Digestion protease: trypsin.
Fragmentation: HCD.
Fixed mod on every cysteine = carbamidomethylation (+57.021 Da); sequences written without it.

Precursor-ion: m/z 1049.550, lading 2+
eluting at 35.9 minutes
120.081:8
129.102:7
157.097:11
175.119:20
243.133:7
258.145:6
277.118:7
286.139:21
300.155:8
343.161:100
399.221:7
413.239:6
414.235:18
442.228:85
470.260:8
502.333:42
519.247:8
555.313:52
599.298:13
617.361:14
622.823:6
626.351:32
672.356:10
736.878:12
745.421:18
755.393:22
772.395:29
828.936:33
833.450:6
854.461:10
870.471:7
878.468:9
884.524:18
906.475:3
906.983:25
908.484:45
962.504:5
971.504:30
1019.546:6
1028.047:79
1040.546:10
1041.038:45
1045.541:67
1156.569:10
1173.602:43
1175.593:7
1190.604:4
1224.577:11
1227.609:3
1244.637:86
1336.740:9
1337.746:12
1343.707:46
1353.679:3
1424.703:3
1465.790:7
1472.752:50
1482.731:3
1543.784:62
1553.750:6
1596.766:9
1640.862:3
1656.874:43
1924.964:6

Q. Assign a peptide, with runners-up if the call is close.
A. (+43.01)-LEGVLAEVAQHYQDTLIR
Estimated confidence: confident

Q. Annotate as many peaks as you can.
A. {"175.119": "y1", "502.333": "y4", "617.361": "y5", "745.421": "y6", "908.484": "y7", "1045.541": "y8", "1173.602": "y9", "1244.637": "y10", "622.823": "y10²⁺", "1343.707": "y11", "672.356": "y11²⁺", "1472.752": "y12", "736.878": "y12²⁺", "1543.784": "y13", "772.395": "y13²⁺", "1656.874": "y14", "828.936": "y14²⁺", "878.468": "y15²⁺", "906.983": "y16²⁺", "971.504": "y17²⁺", "157.097": "b1", "286.139": "b2", "343.161": "b3", "442.228": "b4", "555.313": "b5", "626.351": "b6", "755.393": "b7", "854.461": "b8", "1353.679": "b12", "1596.766": "b14", "1156.569": "y9-NH3", "1227.609": "y10-NH3", "1924.964": "y17-NH3", "129.102": "a1", "258.145": "a2", "414.235": "a4", "1040.546": "precursor-H2O²⁺", "1041.038": "precursor-NH3²⁺", "300.155": "internal-AEV", "399.221": "internal-EGVL", "413.239": "internal-VLAE"}

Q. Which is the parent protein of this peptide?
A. Ras GTPase-activating-like protein IQGAP1 (IQGAP1, P46940), residues 568 to 585.

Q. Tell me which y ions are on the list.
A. y1, y4, y5, y6, y7, y8, y9, y10, y11, y12, y13, y14, y15, y16 and y17.

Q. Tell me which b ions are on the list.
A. b1, b2, b3, b4, b5, b6, b7, b8, b12 and b14.

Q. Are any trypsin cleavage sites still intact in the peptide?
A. Zero.